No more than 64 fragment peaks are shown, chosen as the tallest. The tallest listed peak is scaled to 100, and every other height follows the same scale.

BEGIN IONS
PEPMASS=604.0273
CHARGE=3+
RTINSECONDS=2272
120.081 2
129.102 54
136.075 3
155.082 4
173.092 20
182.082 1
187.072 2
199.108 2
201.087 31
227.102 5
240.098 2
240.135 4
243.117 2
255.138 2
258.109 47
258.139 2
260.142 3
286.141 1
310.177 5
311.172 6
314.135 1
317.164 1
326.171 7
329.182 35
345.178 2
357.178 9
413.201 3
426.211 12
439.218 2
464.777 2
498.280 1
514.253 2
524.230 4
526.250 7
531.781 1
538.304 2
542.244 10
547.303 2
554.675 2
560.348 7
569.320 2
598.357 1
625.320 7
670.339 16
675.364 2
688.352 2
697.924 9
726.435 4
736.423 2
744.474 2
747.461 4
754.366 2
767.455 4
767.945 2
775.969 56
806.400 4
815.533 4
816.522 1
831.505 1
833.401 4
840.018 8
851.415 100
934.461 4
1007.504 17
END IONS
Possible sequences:
- MKGVGTRHKALIRIMV 90%
Modified residues: none; Mass error: +0.4 ppm; Bond coverage: 6 of 15; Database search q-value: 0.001; Source protein: Annexin A1 (ANXA1, P04083); Taxon: Homo sapiens; Observed mass: 1809.060 Da
Explained peaks: b2-NH3 243.117, b2 260.142, b3 317.164, b9(2+) 498.280, y15(3+) 560.348, parent-NH3(3+) 598.357, y12(2+) 697.924, y6 744.474, y13(2+) 747.461, y14-NH3(2+) 767.455, y14(2+) 775.969, y15-NH3(2+) 831.505, y15(2+) 840.018
Likely interfering peptide: AEGVPEVSEKY [z=2] - y1 182.082, b2 201.087, b3 258.109, y2 310.177, b4 357.178, y3 439.218, y4 526.250, y5 625.320, y6 754.366, y7 851.415, y9 1007.504

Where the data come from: The study's record names Escherichia coli and Homo sapiens. Conditions of this sample: strain: A549; material: cells. Protease digestion: not performed. Fragment spectra were generated by HCD and measured on Orbitrap Exploris 480.